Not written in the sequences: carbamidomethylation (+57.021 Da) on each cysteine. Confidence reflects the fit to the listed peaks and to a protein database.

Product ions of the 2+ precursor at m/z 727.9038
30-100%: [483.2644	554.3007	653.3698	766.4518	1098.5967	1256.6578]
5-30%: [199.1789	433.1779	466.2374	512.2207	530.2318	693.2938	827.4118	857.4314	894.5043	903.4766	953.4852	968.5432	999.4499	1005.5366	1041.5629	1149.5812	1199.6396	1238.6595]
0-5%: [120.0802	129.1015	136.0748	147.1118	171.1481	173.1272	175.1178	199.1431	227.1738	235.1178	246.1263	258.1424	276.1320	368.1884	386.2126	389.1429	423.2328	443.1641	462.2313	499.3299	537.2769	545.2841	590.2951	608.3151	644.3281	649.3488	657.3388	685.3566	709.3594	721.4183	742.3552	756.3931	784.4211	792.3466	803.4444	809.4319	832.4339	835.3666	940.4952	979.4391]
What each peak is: y1 +R at 175.12; y3 +PN at 386.21; y4 +P at 483.26; y5 +A at 554.30; y6 +V at 653.37; y7 +L at 766.45; y8 +Q at 894.50; y10 +GF at 1098.60; y11 +T at 1199.64; y12 +G at 1256.66; b2 +VV at 199.14; y4-NH3 at 466.24; y5-NH3 at 537.28; y12-H2O at 1238.66; a2 at 171.15; VGT internal at 258.14; FQ internal at 276.13; imm F at 120.08
Top hit: VVGTGFQLVAPPNR - very strong, 99%
Modified residues: none
Bond coverage: 10 of 13
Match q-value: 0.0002
From protein: UBX domain-containing protein (PPAR00522_LOCUS714, A0A7S0YDD9)
Protein positions: 242-255
Order not fixed by the main ion series: G5-F6, P12-N13

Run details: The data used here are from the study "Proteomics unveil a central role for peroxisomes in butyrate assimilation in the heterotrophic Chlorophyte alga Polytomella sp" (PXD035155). Sampled organism(s): Polytomella sp. SAG 198.80. Sample conditions: strain: SAG 198.80; material: cells; medium: HAP medium with acetate (1 gC/L); time: exponential growth phase. The digesting enzyme was trypsin. Measurements were performed with Q Exactive HF as the instrument.